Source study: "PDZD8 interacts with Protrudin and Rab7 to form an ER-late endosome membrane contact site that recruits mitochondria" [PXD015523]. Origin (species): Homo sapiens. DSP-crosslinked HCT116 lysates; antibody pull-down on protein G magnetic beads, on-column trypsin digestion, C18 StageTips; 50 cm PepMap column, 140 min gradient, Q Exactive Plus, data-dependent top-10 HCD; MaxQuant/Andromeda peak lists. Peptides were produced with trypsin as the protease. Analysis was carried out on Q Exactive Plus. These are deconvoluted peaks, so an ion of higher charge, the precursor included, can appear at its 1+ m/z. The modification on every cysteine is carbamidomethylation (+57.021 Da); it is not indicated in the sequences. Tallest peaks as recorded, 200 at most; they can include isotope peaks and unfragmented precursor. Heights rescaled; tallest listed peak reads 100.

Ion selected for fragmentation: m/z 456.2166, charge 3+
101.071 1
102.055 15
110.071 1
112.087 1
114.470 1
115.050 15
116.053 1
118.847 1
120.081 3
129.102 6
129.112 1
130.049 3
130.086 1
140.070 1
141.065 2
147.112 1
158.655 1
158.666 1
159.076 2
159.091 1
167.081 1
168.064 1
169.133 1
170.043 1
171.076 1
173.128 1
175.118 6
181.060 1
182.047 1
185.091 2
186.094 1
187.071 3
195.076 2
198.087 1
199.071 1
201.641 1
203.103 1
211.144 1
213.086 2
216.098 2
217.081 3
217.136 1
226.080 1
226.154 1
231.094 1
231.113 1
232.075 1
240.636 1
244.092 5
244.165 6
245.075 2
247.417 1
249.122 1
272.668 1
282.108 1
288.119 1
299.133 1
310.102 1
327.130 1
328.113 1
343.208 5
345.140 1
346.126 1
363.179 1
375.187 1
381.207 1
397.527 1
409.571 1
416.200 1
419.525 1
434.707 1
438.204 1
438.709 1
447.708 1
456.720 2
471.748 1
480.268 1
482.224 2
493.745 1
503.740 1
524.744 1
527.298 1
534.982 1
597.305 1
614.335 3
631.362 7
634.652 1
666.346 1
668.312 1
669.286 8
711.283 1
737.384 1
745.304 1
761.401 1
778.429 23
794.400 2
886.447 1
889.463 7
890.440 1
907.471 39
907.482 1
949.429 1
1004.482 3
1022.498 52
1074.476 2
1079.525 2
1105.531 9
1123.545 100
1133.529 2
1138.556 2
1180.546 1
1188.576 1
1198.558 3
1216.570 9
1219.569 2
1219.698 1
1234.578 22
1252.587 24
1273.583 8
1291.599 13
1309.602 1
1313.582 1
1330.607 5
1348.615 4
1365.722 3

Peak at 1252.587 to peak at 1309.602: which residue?
The peaks are 57.015 apart, matching glycine (G) with residue mass 57.021.

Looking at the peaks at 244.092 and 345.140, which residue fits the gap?
The gap equals 101.048 and corresponds to threonine (T), which has a residue mass of 101.048.

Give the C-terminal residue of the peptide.
The residue is arginine (R).

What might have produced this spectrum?
GGETDEFSNVRR
Assignment confidence: 0.99
Lower-ranked matches: none

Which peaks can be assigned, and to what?
175.118  y1
272.668  y4 2+
631.362  y5
778.429  y6
907.471  y7
1022.498  y8
1123.545  y9
375.187  y9 3+
1252.587  y10
1309.602  y11
115.050  b2
244.092  b3
345.140  b4
527.298  y4-NH3
614.335  y5-NH3
761.401  y6-NH3
381.207  y6-NH3 2+
889.463  y7-H2O
890.440  y7-NH3
1004.482  y8-H2O
1105.531  y9-H2O
1234.578  y10-H2O
1291.599  y11-H2O
226.080  b3-H2O
327.130  b4-H2O
216.098  a3
159.076  internal GE-CO
187.071  internal GE
199.071  internal TD-H2O
217.081  internal TD
245.075  internal DE
288.119  internal GET
328.113  internal ETD-H2O
346.126  internal ETD
102.055  imm(E)
112.087  imm(R-NH3)
120.081  imm(F)
129.112  imm(R)
116.053  b2 M+1